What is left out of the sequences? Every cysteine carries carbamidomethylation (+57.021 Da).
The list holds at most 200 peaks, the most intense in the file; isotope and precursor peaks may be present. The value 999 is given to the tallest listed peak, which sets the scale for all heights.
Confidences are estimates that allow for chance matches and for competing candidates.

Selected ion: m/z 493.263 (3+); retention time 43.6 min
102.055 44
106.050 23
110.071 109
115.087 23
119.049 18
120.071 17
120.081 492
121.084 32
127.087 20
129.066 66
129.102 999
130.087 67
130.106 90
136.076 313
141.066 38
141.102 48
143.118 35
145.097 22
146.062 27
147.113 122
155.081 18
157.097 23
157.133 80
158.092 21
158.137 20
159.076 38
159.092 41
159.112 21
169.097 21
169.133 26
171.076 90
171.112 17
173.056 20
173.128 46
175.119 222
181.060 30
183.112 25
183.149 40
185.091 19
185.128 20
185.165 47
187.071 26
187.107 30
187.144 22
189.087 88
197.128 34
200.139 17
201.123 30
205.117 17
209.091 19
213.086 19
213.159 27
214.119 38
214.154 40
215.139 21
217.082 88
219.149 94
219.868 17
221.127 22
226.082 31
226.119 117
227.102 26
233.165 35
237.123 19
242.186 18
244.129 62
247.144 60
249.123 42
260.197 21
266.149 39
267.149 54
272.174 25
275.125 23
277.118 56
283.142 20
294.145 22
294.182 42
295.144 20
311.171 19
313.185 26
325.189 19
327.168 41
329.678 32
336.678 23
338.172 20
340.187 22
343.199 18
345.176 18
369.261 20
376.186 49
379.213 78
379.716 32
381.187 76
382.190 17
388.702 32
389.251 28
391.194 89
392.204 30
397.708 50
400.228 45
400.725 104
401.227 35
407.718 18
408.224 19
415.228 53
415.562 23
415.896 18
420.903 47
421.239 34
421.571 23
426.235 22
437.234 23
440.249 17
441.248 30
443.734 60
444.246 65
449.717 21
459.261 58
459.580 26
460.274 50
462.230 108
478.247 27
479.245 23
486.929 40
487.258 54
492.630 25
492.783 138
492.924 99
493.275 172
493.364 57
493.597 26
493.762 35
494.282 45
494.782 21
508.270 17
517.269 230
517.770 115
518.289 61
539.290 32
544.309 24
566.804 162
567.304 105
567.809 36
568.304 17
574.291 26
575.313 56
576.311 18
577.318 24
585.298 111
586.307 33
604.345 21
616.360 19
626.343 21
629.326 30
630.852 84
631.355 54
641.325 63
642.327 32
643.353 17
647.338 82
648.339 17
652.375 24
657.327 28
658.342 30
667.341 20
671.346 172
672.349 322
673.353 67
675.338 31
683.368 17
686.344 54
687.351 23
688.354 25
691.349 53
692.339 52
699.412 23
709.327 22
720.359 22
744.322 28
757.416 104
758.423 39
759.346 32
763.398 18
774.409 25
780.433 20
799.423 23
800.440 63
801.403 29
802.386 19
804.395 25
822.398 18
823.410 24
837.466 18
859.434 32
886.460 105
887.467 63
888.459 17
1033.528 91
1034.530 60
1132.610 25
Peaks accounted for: [(175.119, "y1 +R"), (313.185, "b3 +QLA"), (671.346, "b6 +LMN"), (886.460, "b8 +SQ"), (1033.528, "b9 +F"), (158.092, "y1-NH3"), (575.313, "y4-NH3"), (574.291, "y9-H2O²⁺"), (539.290, "b5-H2O"), (214.154, "a2"), (487.258, "parent-H2O³⁺"), (120.081, "imm F"), (121.084, "imm F 13C"), (576.311, "y4-NH3 13C"), (887.467, "b8 13C"), (1034.530, "b9 13C")]
Best candidate: QLALMNSQFNRR
How sure: low, 45%

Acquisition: Source organism: Homo sapiens. Conditions of this sample: material: frontal cortex; clinical group: normal. Peptides were generated by digestion with trypsin. Run on Q Exactive HF, fragmented with HCD.